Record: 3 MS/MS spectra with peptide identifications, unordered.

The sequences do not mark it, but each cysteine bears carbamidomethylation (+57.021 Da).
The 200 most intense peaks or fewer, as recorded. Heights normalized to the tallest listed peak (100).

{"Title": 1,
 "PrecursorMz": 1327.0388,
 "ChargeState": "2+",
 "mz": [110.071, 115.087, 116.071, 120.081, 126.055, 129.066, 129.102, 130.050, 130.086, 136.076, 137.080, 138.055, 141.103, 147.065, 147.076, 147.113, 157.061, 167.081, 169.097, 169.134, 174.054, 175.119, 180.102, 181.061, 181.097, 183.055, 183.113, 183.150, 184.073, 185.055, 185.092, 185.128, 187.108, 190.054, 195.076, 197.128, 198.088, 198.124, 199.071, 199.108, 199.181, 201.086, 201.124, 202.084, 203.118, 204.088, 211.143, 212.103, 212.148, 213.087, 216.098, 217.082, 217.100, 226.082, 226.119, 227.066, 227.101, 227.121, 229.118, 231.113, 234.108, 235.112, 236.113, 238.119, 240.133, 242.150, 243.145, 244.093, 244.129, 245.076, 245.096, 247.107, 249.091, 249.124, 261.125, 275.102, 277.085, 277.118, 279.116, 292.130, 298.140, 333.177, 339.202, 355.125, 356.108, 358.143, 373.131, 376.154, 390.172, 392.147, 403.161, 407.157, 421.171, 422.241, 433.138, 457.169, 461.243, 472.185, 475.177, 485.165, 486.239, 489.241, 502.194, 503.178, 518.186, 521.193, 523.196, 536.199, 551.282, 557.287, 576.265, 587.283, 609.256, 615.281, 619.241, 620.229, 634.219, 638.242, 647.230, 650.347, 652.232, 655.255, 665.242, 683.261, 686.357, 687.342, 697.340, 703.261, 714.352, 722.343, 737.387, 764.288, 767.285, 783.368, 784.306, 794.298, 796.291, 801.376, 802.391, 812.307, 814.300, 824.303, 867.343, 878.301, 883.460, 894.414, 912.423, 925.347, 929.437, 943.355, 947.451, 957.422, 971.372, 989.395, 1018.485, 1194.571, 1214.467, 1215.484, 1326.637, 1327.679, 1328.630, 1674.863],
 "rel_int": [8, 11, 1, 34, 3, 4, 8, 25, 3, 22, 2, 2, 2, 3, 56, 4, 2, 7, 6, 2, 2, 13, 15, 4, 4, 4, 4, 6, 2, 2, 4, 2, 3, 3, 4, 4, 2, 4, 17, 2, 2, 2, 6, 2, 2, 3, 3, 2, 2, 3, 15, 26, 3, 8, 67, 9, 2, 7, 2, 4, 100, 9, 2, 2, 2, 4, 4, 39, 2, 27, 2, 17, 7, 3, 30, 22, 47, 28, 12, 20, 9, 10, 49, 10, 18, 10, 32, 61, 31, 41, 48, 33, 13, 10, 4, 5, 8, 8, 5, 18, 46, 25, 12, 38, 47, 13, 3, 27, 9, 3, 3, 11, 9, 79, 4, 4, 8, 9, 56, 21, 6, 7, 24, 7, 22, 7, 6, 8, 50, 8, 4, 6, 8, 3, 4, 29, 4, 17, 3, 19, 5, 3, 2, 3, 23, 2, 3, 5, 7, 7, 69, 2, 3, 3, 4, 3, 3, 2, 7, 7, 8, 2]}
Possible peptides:
1. EYQDEFMFNDGSGDAPQLM[Oxidation]EVSQ (0.99)
PTMs: oxidation on M19 | Protein match: RuvB-like helicase (LOC118281057, A0A9R0EZE3) | Stretches of unproven order: E1-Q3, F8-D14, P16-Q17, M19-E20
Fragment annotation: 234.108 -> y2, 615.281 -> int PQLM[Oxidation]E, 947.451 -> y8, 376.154 -> int M[Oxidation]EV, 147.076 -> y1, 647.230 -> b5-H2O, 714.352 -> int PQLM[Oxidation]EV, 339.202 -> int PQL, 403.161 -> b3-H2O, 518.186 -> b4-H2O, 486.239 -> int PQLM[Oxidation], 392.147 -> int DEF, 244.093 -> int GDA, 120.081 -> imm. F, 407.157 -> int YQD, 390.172 -> int LM[Oxidation]E, 794.298 -> b6-H2O, 536.199 -> b4, 217.082 -> y2-NH3, 130.050 -> y1-NH3, 489.241 -> int LM[Oxidation]EV, 665.242 -> b5, 136.076 -> imm. Y, 275.102 -> b2-H2O, 812.307 -> b6, 216.098 -> y2-H2O, 421.171 -> b3, 333.177 -> y3, 358.143 -> int M[Oxidation]EV-H2O, 235.112 -> y2 iso1, 609.256 -> y5, 722.343 -> y6, 943.355 -> b7, 929.437 -> y8-H2O, 925.347 -> b7-H2O, 129.066 -> y1-H2O, 1018.485 -> y9, 217.100 -> y2-H2O iso1, 184.073 -> int GSG-H2O, 245.096 -> int GDA iso1, 202.084 -> int GSG, 137.080 -> imm. Y iso1, 236.113 -> y2 iso2

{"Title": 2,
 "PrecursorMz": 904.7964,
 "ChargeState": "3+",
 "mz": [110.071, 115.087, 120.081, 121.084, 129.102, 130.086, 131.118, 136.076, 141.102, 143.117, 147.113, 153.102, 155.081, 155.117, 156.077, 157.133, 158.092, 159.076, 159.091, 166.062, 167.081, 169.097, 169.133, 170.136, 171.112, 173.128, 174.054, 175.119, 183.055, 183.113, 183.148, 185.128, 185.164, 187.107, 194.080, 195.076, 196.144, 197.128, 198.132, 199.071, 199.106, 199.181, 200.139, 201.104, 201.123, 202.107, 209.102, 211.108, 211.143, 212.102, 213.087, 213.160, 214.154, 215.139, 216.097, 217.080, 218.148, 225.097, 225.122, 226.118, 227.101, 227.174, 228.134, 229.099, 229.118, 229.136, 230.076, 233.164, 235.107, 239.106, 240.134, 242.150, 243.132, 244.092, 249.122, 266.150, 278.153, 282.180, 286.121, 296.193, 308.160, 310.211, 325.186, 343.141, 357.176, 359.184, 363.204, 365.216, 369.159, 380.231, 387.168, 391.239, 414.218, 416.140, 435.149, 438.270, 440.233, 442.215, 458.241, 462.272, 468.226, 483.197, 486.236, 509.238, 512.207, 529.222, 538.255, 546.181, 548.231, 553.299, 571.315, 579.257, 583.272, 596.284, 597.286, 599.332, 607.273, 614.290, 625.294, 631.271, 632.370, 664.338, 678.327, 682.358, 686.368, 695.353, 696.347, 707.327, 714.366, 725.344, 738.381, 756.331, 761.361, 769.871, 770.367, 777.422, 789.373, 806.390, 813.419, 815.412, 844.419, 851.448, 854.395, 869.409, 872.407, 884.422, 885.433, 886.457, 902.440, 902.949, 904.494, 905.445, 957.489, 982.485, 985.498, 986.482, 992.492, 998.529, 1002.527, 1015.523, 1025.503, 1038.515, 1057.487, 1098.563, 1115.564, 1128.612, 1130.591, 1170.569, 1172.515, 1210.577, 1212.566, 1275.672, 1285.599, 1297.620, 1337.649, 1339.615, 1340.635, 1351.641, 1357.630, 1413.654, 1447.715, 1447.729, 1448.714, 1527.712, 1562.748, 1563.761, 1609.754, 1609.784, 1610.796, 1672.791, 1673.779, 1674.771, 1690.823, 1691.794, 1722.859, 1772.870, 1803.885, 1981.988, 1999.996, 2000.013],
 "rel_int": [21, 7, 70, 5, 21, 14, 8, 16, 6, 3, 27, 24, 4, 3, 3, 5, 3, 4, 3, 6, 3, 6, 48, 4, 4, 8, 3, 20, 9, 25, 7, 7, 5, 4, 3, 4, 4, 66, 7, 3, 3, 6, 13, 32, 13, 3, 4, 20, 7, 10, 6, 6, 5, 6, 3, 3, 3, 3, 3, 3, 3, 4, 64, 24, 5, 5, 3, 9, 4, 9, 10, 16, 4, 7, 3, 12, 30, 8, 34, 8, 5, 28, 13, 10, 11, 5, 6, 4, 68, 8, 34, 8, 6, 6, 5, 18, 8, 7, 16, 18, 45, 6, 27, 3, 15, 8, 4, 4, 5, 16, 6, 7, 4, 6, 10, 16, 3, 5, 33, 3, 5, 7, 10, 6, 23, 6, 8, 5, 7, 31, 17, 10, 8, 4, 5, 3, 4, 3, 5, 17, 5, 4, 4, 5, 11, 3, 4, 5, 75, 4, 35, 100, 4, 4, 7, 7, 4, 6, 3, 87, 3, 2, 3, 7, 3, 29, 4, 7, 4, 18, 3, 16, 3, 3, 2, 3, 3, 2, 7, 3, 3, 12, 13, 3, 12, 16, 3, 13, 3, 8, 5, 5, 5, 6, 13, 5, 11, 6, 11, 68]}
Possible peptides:
1. LNPMGTVPVLQDGDFIISESHAIMK (0.99)
PTMs: none | Stretches of unproven order: L1-N2, M4-T6, P8-V9, G13-D14
Fragment annotation: 1015.523 -> y9, 902.440 -> y8, 120.081 -> imm. F, 2000.013 -> y18, 228.134 -> b2, 286.121 -> int PMG, 387.168 -> int PMGT, 278.153 -> y2, 1128.612 -> y10, 310.211 -> int PVL, 486.236 -> int PMGTV, 147.113 -> y1, 686.368 -> y6, 129.102 -> y1-H2O, 110.071 -> imm. H, 211.108 -> b2-NH3, 462.272 -> y4, 438.270 -> int PVLQ, 815.412 -> y7, 1275.672 -> y11, 1563.761 -> y14 iso1, 599.332 -> y5, 553.299 -> int PVLQD, 130.086 -> y1-NH3, 200.139 -> a2, 325.186 -> b3, 1562.748 -> y14, 1447.729 -> y13, 1803.885 -> y16, 357.176 -> int LQD, 343.141 -> int NPM, 391.239 -> y3, 1672.791 -> y15-H2O, 416.140 -> int QDGD, 695.353 -> b7-H2O, 1981.988 -> y18-H2O, 596.284 -> b6-H2O, 308.160 -> b3-NH3, 1690.823 -> y15, 614.290 -> b6, 435.149 -> int DGDF, 121.084 -> imm. F iso1, 229.136 -> b2 iso1, 884.422 -> y8-H2O

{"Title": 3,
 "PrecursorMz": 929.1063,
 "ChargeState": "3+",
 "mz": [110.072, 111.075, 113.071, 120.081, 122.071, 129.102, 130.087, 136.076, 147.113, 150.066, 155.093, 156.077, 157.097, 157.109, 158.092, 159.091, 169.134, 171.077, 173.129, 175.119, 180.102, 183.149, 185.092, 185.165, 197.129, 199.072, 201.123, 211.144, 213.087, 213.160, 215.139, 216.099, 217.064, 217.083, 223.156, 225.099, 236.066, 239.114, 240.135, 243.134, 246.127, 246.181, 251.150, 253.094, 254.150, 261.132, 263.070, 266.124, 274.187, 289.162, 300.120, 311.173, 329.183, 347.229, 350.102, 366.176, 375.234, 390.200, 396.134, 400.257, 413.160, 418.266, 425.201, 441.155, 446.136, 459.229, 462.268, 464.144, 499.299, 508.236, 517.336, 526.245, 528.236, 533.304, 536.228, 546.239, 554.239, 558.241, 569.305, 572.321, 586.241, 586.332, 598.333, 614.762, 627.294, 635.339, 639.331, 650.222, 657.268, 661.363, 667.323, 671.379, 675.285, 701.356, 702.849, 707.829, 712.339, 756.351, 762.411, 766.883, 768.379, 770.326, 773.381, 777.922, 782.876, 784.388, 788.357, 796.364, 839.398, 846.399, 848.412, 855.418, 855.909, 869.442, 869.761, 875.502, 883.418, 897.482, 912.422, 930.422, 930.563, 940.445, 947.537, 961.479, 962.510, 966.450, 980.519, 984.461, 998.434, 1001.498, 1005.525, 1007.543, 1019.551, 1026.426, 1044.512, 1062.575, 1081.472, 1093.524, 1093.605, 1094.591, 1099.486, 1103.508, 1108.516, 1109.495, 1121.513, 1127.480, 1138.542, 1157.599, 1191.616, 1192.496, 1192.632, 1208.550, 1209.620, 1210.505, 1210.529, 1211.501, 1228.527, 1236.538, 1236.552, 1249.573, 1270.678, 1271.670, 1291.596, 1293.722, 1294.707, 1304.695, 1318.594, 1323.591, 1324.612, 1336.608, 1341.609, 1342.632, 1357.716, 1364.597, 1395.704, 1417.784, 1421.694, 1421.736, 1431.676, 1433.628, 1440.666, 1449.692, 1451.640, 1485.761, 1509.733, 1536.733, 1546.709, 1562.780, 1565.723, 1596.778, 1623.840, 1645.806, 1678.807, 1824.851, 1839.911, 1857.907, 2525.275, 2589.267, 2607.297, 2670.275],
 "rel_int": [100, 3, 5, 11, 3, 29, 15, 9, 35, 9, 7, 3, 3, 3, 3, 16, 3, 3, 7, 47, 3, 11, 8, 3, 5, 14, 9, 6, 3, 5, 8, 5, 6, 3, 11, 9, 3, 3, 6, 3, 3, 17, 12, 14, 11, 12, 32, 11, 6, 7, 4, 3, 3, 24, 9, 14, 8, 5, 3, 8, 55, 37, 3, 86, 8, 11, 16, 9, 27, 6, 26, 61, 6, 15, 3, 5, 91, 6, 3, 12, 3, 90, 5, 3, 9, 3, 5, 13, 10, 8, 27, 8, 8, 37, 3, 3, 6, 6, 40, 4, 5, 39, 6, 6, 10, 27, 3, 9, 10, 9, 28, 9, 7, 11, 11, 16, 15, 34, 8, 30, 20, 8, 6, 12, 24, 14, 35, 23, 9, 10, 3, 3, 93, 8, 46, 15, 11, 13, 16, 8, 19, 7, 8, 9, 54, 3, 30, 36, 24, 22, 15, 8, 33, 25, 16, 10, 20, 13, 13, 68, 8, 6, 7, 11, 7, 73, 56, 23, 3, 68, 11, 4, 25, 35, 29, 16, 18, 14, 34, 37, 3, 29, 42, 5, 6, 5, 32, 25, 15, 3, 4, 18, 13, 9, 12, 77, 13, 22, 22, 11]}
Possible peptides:
1. DPGSCRPDITHQSLLM[Oxidation]LM[Oxidation]DSPLNR (0.98)
PTMs: oxidation on M16 and oxidation on M18 | Protein match: 18S rRNA (pseudouridine-N1)-methyltransferase (LOC118262570, A0A2H1W0H8) | Stretches of unproven order: G3-P7, D8-I9, L17-M18, P21-L22
Fragment annotation: 110.072 -> imm. H, 586.332 -> y5, 1336.608 -> a12, 175.119 -> y1, 1044.512 -> y9-CH4SO, 1451.640 -> b13, 770.326 -> b7, 1433.628 -> b13-H2O, 701.356 -> y6, 1157.599 -> y10-CH4SO, 1364.597 -> b12, 897.482 -> y8-CH4SO, 1546.709 -> b14-H2O, 499.299 -> y4, 1357.716 -> y12-CH4SO, 1099.486 -> b10, 1421.694 -> y12, 1236.538 -> b11, 961.479 -> y8, 2670.275 -> y23, 1081.472 -> b10-H2O, 782.876 -> b14^2, 839.398 -> b15^2, 350.102 -> int M[Oxidation]DS, 998.434 -> b9, 1824.851 -> b16, 185.092 -> a2, 1208.550 -> a11, 1270.678 -> y11-CH4SO, 1108.516 -> y9, 289.162 -> y2, 546.239 -> y9-NH3^2, 766.883 -> y13-NH3^2, 300.120 -> int DSP, 213.087 -> b2, 311.173 -> int QSL-H2O, 702.849 -> y12-NH3^2, 569.305 -> y5-NH3, 329.183 -> int QSL, 158.092 -> y1-NH3, 111.075 -> imm. H iso1, 157.109 -> y1-H2O

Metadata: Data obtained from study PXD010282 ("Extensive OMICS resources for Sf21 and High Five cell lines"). Species in the dataset: Spodoptera frugiperda and Trichoplusia ni. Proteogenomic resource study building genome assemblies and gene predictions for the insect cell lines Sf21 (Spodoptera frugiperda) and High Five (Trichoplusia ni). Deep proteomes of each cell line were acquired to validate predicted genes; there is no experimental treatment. For digestion, trypsin was used. Fragment m/z values are singly charged equivalents where a charge could be assigned, and as recorded otherwise.